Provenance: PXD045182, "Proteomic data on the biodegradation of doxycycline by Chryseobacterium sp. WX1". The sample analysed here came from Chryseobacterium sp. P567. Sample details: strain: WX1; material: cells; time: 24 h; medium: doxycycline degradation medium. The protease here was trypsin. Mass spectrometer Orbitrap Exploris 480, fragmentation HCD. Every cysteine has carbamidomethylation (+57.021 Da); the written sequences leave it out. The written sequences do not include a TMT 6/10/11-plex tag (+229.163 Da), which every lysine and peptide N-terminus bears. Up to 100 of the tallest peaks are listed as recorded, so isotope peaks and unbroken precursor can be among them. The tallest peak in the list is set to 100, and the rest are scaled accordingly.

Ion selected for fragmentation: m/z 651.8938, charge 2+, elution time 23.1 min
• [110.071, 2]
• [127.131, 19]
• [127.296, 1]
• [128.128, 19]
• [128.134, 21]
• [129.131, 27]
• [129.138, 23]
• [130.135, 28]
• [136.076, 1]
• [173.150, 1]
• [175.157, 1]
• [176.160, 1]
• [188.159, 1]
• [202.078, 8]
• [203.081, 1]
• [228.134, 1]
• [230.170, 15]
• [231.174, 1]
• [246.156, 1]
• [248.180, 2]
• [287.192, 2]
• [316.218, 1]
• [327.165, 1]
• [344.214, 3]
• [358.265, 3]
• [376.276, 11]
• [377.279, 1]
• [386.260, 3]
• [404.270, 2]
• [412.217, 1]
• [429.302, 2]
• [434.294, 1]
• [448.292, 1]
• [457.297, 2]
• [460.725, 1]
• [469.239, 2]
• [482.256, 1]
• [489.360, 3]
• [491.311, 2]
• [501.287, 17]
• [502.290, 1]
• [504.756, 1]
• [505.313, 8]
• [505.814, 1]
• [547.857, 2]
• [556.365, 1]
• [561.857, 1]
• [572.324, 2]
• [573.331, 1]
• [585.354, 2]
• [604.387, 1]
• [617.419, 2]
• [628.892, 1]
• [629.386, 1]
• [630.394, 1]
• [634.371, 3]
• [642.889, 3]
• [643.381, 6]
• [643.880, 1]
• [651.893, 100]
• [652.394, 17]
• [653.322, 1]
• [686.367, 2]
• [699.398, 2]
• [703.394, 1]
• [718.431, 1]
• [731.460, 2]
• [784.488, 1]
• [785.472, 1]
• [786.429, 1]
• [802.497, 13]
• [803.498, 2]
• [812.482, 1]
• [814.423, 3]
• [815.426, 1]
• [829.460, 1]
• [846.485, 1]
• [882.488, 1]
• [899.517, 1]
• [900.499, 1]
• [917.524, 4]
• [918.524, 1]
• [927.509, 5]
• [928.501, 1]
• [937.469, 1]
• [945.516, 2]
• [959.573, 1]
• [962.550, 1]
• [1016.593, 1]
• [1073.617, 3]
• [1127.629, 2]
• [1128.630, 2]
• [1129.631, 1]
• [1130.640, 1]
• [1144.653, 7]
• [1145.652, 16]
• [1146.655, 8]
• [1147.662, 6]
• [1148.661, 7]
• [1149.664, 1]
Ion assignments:
| m/z | ion |
|---|---|
| 376.276 | y1+ |
| 604.387 | y3+ |
| 718.431 | y4+ |
| 846.485 | y5+ |
| 959.573 | y6+ |
| 344.214 | b1+ |
| 457.297 | b2+ |
| 585.354 | b3+ |
| 699.398 | b4+ |
| 812.482 | b5+ |
| 927.509 | b6+ |
| 358.265 | y1-H2O+ |
| 829.460 | y5-NH3+ |
| 316.218 | a1+ |
| 429.302 | a2+ |
| 784.488 | a5+ |
| 899.517 | a6+ |
| 642.889 | precursor-H2O++ |
| 643.381 | precursor-NH3++ |
| 651.893 | precursor++ |
| 230.170 | cleaved tag |
| 127.131 | tag reporter |
| 128.128 | tag reporter |
| 128.134 | tag reporter |
| 129.131 | tag reporter |
| 129.138 | tag reporter |
| 130.135 | tag reporter |
| 231.174 | cleaved tag iso1 |
| 377.279 | y1+ iso1 |
| 643.880 | precursor-NH3++ iso1 |
| 652.394 | precursor++ iso1 |
Peptide: NIQNIDK
Certainty: fair
Not ruled out: NLQNLDK [speculative]
I/L variants: identical fragment masses.
Neutral mass: 1301.773 Da